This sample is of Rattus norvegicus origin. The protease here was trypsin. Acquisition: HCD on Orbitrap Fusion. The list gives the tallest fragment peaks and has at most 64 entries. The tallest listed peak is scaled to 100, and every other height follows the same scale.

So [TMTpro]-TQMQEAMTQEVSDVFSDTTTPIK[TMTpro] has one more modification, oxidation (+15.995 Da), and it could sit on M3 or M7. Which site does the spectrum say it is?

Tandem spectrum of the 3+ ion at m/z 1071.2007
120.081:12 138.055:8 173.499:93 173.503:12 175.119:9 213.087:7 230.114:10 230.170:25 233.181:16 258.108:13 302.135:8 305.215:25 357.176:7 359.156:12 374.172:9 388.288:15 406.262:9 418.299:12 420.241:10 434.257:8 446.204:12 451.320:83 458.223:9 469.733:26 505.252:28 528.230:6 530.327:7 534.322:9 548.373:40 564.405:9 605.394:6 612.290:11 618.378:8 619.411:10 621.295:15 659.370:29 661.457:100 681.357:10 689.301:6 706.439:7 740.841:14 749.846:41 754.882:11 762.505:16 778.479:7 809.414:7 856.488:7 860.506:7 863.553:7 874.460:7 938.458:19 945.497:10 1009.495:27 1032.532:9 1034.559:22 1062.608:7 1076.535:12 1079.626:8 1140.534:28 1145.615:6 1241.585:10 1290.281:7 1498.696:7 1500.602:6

Looking at b3 at 681.357, b5 at 938.458 and b6 at 1009.495, the match is with M3, not with M7. The modification is located at M3, i.e. [TMTpro]-TQM[Oxidation]QEAMTQEVSDVFSDTTTPIK[TMTpro].

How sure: 0.99
Assigned peaks: 661.457 = y3; 451.320 = y1; 1140.534 = b7; 1009.495 = b6; 305.215 = cleaved tag; 938.458 = b5; 762.505 = y4; 359.156 = internal TQE; 1076.535 = b7-CH4SO; 120.081 = F immonium; 681.357 = b3; 1241.585 = b8; 945.497 = b6-CH4SO; 564.405 = y2; 458.223 = internal TQEV; 406.262 = b1; 534.322 = b2; 302.135 = internal VSD; 1079.626 = y7; 1498.696 = b10; 357.176 = internal QEV; 863.553 = y5; 809.414 = b4; 1062.608 = y7-NH3; 874.460 = b5-CH4SO